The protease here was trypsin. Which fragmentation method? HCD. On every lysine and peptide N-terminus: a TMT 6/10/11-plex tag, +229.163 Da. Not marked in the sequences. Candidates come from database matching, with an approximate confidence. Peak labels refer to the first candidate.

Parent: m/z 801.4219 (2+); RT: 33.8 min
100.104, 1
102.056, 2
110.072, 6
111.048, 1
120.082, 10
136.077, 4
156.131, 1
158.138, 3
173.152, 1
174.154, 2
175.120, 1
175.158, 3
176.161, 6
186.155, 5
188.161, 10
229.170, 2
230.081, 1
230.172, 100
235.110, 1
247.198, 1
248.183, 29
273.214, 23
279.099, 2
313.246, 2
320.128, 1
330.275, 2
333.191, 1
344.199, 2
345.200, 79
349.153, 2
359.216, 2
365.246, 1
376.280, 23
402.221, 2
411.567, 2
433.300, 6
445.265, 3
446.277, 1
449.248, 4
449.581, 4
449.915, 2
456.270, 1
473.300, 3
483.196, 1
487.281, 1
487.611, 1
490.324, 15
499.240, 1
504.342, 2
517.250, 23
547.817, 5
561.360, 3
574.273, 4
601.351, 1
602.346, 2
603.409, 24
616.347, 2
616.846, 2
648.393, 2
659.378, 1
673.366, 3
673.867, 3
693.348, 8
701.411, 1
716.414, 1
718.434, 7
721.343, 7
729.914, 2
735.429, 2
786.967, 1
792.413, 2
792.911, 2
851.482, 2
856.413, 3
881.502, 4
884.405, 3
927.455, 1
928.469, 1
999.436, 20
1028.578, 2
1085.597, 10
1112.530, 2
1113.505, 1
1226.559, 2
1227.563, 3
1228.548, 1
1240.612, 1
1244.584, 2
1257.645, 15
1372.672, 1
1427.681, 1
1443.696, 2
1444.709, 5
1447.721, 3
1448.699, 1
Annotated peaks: 376.280 [y1], 490.324 [y2], 603.409 [y3], 718.434 [y4], 881.502 [y5], 1028.578 [y6], 1085.597 [y7], 1257.645 [y9], 345.200 [b1], 402.221 [b2], 517.250 [b3], 574.273 [b4], 721.343 [b5], 884.405 [b6], 999.436 [b7], 1112.530 [b8], 1226.559 [b9], 473.300 [y2-NH3], 701.411 [y4-NH3], 1240.612 [y9-NH3], 499.240 [b3-H2O], 693.348 [a5], 856.413 [a6], 792.413 [prec-H2O 2+], 792.911 [prec-NH3 2+], 230.081 [GDG internal], 279.099 [YD internal], 320.128 [DGF internal], 483.196 [DGFY internal], 120.082 [imm(F)], 136.077 [imm(Y)], 230.172 [whole tag], 1227.563 [b9 isotope]
Ranked matches:
1. N[Deamidated]GDGFYDLNK (confidence 99%)
Elemental formula: C66[13C]8H110N14[15N]2O23 | Monoisotopic mass: 1600.8139 Da | Error: +9.6 ppm | Share of listed intensity explained: 67% | Bonds covered: 9 of 9 | Measured neutral mass: 1600.829 Da | Order not shown by the fragments: none